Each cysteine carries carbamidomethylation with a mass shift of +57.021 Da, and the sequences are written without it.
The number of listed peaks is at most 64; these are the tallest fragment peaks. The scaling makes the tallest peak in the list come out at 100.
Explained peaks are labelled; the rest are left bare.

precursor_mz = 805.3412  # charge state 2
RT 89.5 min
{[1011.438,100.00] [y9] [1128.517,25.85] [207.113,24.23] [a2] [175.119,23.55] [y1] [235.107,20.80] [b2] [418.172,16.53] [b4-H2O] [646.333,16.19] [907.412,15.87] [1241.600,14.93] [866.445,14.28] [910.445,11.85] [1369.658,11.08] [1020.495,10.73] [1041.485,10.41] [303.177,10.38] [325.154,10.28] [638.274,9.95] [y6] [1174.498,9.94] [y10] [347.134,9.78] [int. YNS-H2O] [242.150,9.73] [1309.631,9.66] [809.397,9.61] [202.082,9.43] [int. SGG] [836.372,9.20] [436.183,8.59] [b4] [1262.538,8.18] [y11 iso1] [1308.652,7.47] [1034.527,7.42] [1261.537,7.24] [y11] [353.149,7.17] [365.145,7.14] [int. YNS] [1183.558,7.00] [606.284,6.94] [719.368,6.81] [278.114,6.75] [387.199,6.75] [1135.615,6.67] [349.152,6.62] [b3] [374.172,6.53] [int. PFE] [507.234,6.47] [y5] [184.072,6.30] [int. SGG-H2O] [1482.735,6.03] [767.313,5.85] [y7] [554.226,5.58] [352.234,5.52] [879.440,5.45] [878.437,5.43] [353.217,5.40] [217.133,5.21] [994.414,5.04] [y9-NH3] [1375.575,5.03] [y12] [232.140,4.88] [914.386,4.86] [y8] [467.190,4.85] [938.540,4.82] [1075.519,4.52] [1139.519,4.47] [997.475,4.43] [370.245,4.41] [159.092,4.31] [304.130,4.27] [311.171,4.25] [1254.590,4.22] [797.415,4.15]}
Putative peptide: AYNSYPFEMSGGMR
Reliability: high
Formula: C70H100N18O22S2 | Calculated monoisotopic mass: 1608.6701 Da | Mass error: -1.4 ppm | Matched intensity: 47% | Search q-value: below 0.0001 | Organism: Ruegeria pomeroyi | Measured neutral mass: 1608.668 Da | Order not fixed by the main ion series: A1-Y2, S10-M13
Likely co-fragmented peptide: KLQLSMTYPMSVGR (2+), giving y2 232.140, b3 370.245, y6 646.333, y7 809.397, y8 910.445, y9 1041.485, y10 1128.517, y11 1241.600, y12 1369.658, y13 1482.735

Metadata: Organisms in this study: Alteromonas macleodii and Ruegeria pomeroyi DSS-3. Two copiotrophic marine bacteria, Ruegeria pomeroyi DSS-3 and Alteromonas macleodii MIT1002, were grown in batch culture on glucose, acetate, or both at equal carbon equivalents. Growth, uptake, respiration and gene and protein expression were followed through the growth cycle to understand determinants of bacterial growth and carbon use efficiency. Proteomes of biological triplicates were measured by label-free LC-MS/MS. Sample conditions: strain: DSS-3; material: cells; medium: glucose + acetate. The proteins were cleaved with trypsin. The mass spectrometer used for acquisition was Orbitrap Fusion.